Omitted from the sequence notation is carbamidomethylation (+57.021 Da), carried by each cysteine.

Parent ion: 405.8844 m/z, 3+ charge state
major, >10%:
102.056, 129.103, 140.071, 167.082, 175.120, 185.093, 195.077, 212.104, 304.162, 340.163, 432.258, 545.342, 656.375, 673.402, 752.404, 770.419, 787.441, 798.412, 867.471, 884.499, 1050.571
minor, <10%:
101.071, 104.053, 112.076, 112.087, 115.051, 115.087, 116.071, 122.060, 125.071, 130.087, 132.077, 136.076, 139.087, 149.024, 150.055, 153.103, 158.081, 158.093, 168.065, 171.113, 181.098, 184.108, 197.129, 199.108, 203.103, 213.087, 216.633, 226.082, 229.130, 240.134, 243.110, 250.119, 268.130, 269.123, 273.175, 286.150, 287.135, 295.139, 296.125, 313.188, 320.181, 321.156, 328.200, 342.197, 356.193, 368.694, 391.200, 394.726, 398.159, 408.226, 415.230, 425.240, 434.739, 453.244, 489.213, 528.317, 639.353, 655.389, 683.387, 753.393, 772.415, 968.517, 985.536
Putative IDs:
- ETTPNQLKER (99%)
Modified residues: none
Calculated mass: 1214.6255 Da
Precursor mass error: +4.8 ppm
Share of listed intensity explained: 67%
Cleavages seen: 7 of 9
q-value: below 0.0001
Neutral mass: 1214.631 Da
Order taken from the database: E1-T3
Annotated peaks: 101.071 immonium Q | 102.056 a1 | 112.087 immonium R-NH3 | 158.093 y1-NH3 | 171.113 int. TP-CO | 175.120 y1 | 181.098 int. TP-H2O | 184.108 int. PN-CO | 199.108 int. TP | 203.103 a2 | 212.104 int. PN | 213.087 b2-H2O | 216.633 y3^2+ | 243.110 int. NQ | 273.175 y4^2+ | 286.150 y2-H2O | 287.135 y2-NH3 | 304.162 y2 | 328.200 y5-H2O^2+ | 340.163 int. PNQ | 356.193 int. NQL | 415.230 y3-NH3 | 432.258 y3 | 453.244 int. PNQL | 528.317 y4-NH3 | 545.342 y4 | 655.389 y5-H2O | 656.375 y5-NH3 | 673.402 y5 | 770.419 y6-NH3 | 787.441 y6 | 867.471 y7-NH3 | 884.499 y7 | 968.517 y8-NH3

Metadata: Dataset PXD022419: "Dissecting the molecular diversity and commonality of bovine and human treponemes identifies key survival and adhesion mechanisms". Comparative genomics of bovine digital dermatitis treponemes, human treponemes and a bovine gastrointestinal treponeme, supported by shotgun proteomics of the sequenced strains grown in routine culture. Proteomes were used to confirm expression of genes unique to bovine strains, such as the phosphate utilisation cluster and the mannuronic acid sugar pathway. Conditions of this sample: material: cell pellet. The enzyme used for digestion was trypsin. Spectrometer: Q Exactive.